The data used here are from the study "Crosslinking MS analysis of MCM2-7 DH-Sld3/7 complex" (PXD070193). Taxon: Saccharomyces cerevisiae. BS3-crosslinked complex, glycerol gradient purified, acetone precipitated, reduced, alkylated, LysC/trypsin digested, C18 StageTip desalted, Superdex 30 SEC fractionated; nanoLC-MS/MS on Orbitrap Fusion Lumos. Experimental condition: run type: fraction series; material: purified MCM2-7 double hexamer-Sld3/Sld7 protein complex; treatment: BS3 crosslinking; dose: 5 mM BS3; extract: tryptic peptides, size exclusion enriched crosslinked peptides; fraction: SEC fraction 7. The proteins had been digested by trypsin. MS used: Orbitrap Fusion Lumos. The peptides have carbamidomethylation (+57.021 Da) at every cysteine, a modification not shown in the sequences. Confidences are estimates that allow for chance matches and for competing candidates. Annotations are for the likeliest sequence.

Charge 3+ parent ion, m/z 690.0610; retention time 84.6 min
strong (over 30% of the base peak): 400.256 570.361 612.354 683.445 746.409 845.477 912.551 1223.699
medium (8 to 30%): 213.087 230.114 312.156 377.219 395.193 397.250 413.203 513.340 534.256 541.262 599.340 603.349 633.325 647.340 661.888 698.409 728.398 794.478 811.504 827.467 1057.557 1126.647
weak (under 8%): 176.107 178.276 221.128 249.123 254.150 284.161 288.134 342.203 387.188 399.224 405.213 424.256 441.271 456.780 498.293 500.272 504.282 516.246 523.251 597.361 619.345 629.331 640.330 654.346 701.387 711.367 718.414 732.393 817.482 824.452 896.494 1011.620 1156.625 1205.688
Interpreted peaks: 213.087 [PD internal], 221.128 [a2], 230.114 [TQ internal], 249.123 [b2], 254.150 [PGV internal], 288.134 [b3-H2O], 312.156 [VPD internal], 342.203 [VEI internal], 377.219 [a4], 387.188 [TGVE internal], 399.224 [GVEI internal], 400.256 [y4], 405.213 [b4], 413.203 [PDVT internal], 441.271 [VEIV internal], 456.780 [y9²⁺], 513.340 [y5], 516.246 [b5-H2O], 534.256 [b5], 541.262 [PDVTQ internal], 570.361 [y6], 603.349 [y12-H2O²⁺], 612.354 [y12²⁺], 619.345 [a6], 629.331 [b6-H2O], 647.340 [b6], 654.346 [PDVTQL internal], 661.888 [y13²⁺], 683.445 [y7], 718.414 [a7], 728.398 [b7-H2O], 746.409 [b7], 794.478 [y8-NH3], 811.504 [y8], 817.482 [a8], 827.467 [b8-H2O], 845.477 [b8], 912.551 [y9], 1011.620 [y10], 1057.557 [b10], 1126.647 [y11], 1156.625 [b11], 1205.688 [y12-H2O], 1223.699 [y12]
Proposed sequence: FTGVEIVVPDVTQLGLPGVK
Posterior probability: 99%
Could also be: none in contention
Modified residues: none | Molecular formula: C96H158N22O28 | Bond coverage: 14 of 19